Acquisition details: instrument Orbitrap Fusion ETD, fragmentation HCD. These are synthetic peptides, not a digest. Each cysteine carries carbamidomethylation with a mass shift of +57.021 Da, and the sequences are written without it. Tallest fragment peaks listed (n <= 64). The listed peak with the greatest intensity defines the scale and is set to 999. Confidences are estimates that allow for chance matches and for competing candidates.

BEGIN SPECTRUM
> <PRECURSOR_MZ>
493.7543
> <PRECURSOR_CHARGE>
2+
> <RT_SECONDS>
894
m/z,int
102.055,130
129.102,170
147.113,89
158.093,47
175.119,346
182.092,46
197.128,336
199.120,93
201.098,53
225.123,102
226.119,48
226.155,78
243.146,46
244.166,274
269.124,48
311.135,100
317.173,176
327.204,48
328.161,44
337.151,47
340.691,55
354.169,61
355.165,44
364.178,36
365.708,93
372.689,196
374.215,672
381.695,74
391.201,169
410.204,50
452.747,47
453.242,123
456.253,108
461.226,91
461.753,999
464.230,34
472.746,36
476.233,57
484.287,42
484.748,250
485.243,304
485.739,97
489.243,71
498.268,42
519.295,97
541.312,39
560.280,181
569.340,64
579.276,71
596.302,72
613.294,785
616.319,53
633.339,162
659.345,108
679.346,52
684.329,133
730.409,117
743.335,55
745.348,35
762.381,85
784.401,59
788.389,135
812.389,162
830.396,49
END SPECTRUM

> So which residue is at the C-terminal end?
The residue is arginine (R).

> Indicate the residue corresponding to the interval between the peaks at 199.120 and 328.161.
Spacing 129.041 -> glutamate (E), residue mass 129.043.

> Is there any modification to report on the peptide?
Yes, as follows: acetylation on the N-terminus.

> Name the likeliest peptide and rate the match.
(+42.01)-REVADAQR
ID confidence: 85%

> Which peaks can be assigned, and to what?
  102.055 Imm-E
  158.093 y1-NH3
  175.119 y1
  199.120 b1
  311.135 b2-NH3
  328.161 b2
  374.215 y3
  410.204 b3-NH3
  484.748 p-H2O^2+
  485.243 p-NH3^2+
  489.243 y4
  498.268 b4
  560.280 y5
  613.294 b5
  659.345 y6
  684.329 b6
  788.389 y7
  812.389 b7

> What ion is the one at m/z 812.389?
Peak at m/z 812.389, assigned b7: the first 7 residues (REVADAQ), charge 1+.

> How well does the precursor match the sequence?
Compared with the calculated m/z (493.7543), the error amounts to -0.1 ppm.